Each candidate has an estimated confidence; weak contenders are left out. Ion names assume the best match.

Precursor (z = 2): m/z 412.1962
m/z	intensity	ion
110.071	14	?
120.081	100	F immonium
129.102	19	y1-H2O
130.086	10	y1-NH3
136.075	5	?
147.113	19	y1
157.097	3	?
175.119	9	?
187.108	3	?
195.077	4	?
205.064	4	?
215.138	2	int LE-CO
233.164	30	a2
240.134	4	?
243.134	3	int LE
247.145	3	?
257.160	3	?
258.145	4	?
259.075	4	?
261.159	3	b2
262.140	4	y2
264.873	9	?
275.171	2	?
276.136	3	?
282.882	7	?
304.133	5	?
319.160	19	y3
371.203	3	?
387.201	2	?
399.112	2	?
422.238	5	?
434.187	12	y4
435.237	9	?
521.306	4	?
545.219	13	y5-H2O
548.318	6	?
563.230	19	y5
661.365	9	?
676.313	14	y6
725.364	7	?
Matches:
* FLEDGDK, 99%
Modifications: none | Precursor error: +2.3 ppm | Explained intensity: 67% | Bonds covered: 6 of 6 | Neutral mass: 822.378 Da | Order taken from the database: none

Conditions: Peptides were produced with trypsin as the protease. Instrument = Q Exactive; fragmentation = HCD.